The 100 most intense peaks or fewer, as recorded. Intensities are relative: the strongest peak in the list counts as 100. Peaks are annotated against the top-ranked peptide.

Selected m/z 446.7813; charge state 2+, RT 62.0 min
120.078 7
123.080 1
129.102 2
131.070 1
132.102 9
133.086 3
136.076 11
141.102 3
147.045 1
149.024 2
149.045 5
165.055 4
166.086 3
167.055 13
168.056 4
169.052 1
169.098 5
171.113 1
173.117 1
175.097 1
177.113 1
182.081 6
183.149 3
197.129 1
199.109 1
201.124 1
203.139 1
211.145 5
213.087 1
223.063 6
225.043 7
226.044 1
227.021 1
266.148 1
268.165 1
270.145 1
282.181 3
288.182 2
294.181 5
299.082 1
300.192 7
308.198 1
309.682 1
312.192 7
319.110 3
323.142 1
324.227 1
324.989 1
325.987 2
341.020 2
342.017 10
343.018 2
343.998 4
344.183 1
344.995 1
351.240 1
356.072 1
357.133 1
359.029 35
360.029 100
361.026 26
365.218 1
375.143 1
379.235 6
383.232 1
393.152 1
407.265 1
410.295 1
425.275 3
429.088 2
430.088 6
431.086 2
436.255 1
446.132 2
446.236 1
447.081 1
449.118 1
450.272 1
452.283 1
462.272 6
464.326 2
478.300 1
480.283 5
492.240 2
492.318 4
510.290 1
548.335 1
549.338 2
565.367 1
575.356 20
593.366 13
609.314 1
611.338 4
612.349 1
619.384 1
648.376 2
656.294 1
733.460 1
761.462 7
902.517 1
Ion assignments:
y1: 132.10
y2: 203.14
y3: 300.19
b2: 211.15
b3: 282.18
b4: 379.24
b5: 492.32
b6: 593.37
b8: 761.46
y4-H2O: 383.23
b6-H2O: 575.36
a2: 183.15
a4: 351.24
a5: 464.33
a6: 565.37
a8: 733.46
Best match: IPAPITPAL, confident, 99%
Modifications: none | Monoisotopic mass: 891.5430 Da | Precursor error: +5.7 ppm | Matched intensity: 19% | Bonds covered: 7 of 8 | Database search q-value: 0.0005 | Protein match: Peripheral-type benzodiazepine receptor-associated protein 1 (TSPOAP1, O95153) | Precursor neutral mass: 891.548 Da | Order not fixed by the main ion series: I1-P2

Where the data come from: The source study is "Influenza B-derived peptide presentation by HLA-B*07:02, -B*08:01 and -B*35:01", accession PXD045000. The sample under study is from Homo sapiens. Experimental condition: strain: C1R.B*35:01; material: B-lymphoblastoid cells; genotype: transfected with HLA-B*35:01; treatment: uninfected; extract: HLA class I peptides immunopurified with W6/32 antibody; fraction: pool 2. The peptides went into the measurement without being digested by a protease. The instrument in this experiment was Q Exactive.